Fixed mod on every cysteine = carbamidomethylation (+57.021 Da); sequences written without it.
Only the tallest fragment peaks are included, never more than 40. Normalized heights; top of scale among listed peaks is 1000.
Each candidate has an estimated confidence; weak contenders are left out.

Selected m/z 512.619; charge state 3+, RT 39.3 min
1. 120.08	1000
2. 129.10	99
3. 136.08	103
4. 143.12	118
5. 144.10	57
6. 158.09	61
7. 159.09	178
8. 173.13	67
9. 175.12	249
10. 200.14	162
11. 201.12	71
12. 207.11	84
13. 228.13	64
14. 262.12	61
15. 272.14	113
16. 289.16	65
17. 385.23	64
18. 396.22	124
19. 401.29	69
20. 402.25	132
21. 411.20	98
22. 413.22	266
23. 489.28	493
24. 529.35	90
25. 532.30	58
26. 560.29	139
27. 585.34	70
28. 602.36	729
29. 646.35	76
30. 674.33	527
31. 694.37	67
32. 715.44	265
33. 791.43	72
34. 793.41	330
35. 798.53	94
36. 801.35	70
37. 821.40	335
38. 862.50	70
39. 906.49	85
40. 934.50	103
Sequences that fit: {"RGQAFNFLLSLNR": "very high"}
Elemental formula: C69H110N22O18
Calculated mass: 1534.8368 Da
Intensity explained: 83%
Cleavages seen: 9 of 12
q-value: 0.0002
Protein's organism: Equus caballus
Observed mass: 1534.835 Da
Stretches of unproven order: R1-A4
Peak assignments:
m/z 120.08: immonium F
m/z 158.09: y1-17
m/z 173.13: LS-28 internal
m/z 175.12: y1
m/z 200.14: LN-28 internal
m/z 201.12: LS internal
m/z 207.11: b4^2+
m/z 228.13: LN internal
m/z 262.12: FN internal
m/z 272.14: y2-17
m/z 289.16: y2
m/z 385.23: a4
m/z 402.25: y3
m/z 411.20: b7^2+
m/z 413.22: b4
m/z 489.28: y4
m/z 532.30: a5
m/z 560.29: b5
m/z 585.34: y5-17
m/z 602.36: y5
m/z 674.33: b6
m/z 715.44: y6
m/z 793.41: a7
m/z 821.40: b7
m/z 862.50: y7
m/z 906.49: a8
m/z 934.50: b8

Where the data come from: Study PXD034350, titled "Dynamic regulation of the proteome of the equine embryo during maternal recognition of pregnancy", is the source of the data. Sample source (organism): Equus caballus. The study examines how the proteome and transcriptome of the equine embryo change during maternal recognition of pregnancy. Embryos were collected by uterine flushing from mares on days 10 to 13 after ovulation, and proteins were compared mainly between small (≤5 mm) and large (≥7 mm) embryos. Cleavage enzyme: trypsin. Data were collected with HCD fragmentation on Q Exactive HF.